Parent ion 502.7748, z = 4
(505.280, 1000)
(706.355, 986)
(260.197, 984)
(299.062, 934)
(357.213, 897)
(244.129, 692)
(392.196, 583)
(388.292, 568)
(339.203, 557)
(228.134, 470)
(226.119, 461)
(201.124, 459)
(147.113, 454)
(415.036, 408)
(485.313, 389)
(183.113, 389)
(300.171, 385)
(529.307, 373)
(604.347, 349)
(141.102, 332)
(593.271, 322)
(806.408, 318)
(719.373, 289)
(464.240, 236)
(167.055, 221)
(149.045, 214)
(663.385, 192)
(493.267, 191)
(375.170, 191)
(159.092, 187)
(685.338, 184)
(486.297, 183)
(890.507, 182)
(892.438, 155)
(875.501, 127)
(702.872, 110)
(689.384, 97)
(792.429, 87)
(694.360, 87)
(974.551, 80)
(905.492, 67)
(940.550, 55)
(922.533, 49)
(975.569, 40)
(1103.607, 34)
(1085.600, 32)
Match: EVDKIKNIYVSDVLNMK
Assignment confidence: near certain
Other possibilities: none close
Chemical formula: C89H150N22O28S
Calculated monoisotopic mass: 2007.0711 Da
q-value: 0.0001
Protein match: LINE-1 type transposase domain-containing protein 1 (L1td1, Q587J6)
Residues: 549-565
Taxon: Mus musculus
Neutral mass: 2007.070 Da
What each peak is: y1 147.11, a2 201.12, b6++ 357.21, y3-NH3 375.17, y3 392.20, y4 505.28, y5 604.35, b12-NH3++ 694.36, b12++ 702.87, y6 719.37, y7 806.41, b8-H2O 922.53, b8 940.55, b9-H2O 1085.60, b9 1103.61

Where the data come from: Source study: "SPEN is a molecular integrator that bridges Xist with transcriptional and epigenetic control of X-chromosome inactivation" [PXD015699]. The material is from Mus musculus. Sample details: material: nuclear extract; extract: GFP-trap immunoprecipitate. The digestion used trypsin. MS/MS on Q Exactive HF-X, fragmentation by HCD.